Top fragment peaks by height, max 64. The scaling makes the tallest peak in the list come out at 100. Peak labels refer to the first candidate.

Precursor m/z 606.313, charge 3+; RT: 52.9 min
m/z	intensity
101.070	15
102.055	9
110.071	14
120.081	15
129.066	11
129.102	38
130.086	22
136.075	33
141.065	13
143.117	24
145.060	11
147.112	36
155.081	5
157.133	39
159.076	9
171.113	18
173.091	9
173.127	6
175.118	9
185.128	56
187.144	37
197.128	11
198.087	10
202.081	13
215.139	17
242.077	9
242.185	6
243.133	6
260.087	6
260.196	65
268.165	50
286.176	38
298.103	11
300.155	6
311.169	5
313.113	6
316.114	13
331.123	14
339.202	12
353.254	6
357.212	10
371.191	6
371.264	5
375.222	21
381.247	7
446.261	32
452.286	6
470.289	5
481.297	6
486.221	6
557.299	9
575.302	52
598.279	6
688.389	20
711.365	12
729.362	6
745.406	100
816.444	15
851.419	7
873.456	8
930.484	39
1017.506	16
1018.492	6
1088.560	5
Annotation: 147.112 is y1 +K; 260.196 is y2 +L; 375.222 is y3 +D; 446.261 is y4 +A; 575.302 is y5 +E; 688.389 is y6 +L; 745.406 is y7 +G; 816.444 is y8 +A; 873.456 is y9 +G; 930.484 is y10 +G; 1017.506 is y11 +S; 1088.560 is y12 +A; 185.128 is b2 +LA; 286.176 is b3 +T; 470.289 is b5 +IA; 129.102 is y1-H2O; 130.086 is y1-NH3; 242.185 is y2-H2O; 357.212 is y3-H2O; 557.299 is y5-H2O; 268.165 is b3-H2O; 381.247 is b4-H2O; 452.286 is b5-H2O; 711.365 is b8-H2O; 157.133 is a2; 101.070 is internal AG-CO; 129.066 is internal AG; 141.065 is internal AS-H2O; 143.117 is internal GL-CO; 145.060 is internal GS; 155.081 is internal AT-H2O; 159.076 is internal AS; 171.113 is internal GL; 173.091 is internal AT; 187.144 is internal TI-CO; 197.128 is internal TI-H2O; 202.081 is internal SGG; 215.139 is internal TI; 242.077 is internal GSD-H2O; 243.133 is internal LE; 260.087 is internal GSD; 298.103 is internal EAD-H2O; 300.155 is internal GLE; 316.114 is internal EAD; 331.123 is internal AGSD; 371.191 is internal AGLE; 102.055 is Imm-E
Ranking:
* LATIAGSDASGGAGLEADLK (confidence 0.99)
Formula: C76H129N21O30 | Matched intensity: 86% | Bond coverage: 15 of 19 | Residues the ladder does not order: L1-A2, I4-A5, G6-D8

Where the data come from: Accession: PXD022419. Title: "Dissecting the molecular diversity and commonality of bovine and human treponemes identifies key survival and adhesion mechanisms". Conditions of this sample: material: cell pellet. Enzyme: trypsin. Measured on Q Exactive.